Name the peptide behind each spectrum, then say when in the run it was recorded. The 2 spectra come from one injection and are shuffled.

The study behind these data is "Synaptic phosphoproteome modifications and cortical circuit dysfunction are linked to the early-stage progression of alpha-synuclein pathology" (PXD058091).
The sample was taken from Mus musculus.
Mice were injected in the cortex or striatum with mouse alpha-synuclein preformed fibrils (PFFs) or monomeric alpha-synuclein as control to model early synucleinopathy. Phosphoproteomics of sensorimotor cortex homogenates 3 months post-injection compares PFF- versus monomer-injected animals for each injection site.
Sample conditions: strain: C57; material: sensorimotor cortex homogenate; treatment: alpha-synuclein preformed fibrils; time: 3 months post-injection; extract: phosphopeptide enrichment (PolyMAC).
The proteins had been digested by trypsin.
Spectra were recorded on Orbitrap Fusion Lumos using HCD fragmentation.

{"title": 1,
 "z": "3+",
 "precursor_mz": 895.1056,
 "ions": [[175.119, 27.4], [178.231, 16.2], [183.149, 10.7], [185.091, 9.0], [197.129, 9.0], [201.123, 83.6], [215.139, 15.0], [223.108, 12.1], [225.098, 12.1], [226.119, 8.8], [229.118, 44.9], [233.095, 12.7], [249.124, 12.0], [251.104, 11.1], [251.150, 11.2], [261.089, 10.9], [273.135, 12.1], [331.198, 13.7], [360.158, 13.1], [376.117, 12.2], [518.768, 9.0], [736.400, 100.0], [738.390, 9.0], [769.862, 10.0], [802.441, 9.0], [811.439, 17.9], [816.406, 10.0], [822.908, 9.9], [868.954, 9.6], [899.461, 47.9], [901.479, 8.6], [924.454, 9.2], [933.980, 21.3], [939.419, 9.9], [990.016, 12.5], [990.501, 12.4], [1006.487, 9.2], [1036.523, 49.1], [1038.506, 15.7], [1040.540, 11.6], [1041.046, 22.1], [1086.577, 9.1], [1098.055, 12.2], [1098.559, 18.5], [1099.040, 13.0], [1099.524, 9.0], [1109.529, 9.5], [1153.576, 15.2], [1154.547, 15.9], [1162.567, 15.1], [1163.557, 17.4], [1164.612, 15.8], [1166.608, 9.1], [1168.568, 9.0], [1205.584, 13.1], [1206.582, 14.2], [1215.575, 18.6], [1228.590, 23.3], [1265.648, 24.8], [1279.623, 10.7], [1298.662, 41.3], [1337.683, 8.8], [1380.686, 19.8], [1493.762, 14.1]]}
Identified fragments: y1 = 175.12; int(TI-H2O) = 197.13; a2 = 201.12; int(TI) = 215.14; b2 = 229.12; int(ME-CO) = 233.10; int(ME) = 261.09; b3 = 360.16; int(MED) = 376.12; y8²⁺ = 518.77; y6 = 736.40; y12-H2O²⁺ = 738.39; y13-H2O²⁺ = 802.44; y13²⁺ = 811.44; y14²⁺ = 868.95; y7 = 899.46; y16²⁺ = 990.02; y8 = 1036.52; y17²⁺ = 1040.54; y17²⁺+i = 1041.05; y18²⁺ = 1098.06; y18²⁺+i = 1098.56; y19-H2O²⁺ = 1153.58; y19²⁺ = 1162.57; y9 = 1164.61; y10 = 1265.65; y11 = 1380.69; y12 = 1493.76
Candidate sequences:
* DIMEDTIEDKLDTKHYPYISTR (confident, 99%)
RT (min): 70.5

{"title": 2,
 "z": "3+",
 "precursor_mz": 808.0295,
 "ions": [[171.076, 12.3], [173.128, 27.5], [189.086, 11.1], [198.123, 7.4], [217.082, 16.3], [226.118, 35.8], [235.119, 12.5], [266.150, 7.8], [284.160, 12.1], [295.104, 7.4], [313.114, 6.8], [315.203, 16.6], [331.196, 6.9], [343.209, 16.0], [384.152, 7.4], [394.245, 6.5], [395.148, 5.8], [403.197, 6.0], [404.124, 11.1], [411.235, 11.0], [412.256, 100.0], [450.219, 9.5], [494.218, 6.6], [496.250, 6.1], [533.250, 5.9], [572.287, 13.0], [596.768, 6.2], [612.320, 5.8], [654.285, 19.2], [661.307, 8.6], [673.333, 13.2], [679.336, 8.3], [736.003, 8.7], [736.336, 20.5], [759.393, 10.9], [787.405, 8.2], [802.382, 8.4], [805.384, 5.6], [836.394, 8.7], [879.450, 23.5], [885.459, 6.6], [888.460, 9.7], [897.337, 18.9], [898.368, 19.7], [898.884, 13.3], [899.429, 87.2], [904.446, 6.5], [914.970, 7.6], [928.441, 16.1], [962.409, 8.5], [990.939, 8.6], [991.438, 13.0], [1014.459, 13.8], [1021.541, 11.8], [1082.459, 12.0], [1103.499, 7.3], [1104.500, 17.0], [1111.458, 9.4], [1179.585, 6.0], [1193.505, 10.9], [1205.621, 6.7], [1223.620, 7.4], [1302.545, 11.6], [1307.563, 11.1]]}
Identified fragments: a2 = 189.09; b2 = 217.08; int(PPA) = 266.15; y3 = 315.20; y4-H2O = 394.25; int(PHC(cam)) = 395.15; int(C(cam)QD) = 404.12; int(PQGK) = 411.24; y4 = 412.26; y8²⁺ = 450.22; int(PHC(cam)V) = 494.22; y5 = 572.29; y6 = 673.33; y19³⁺ = 736.00; y19³⁺+i = 736.34; y7 = 802.38; y8 = 899.43; y17²⁺ = 990.94; y17²⁺+i = 991.44; y9 = 1014.46; y19²⁺ = 1103.50; y11 = 1302.55
Candidate sequences:
* TDPQGKPHC(cam)VC(cam)QDPETC(cam)PPAK (confident, 99%)
RT (min): 14.4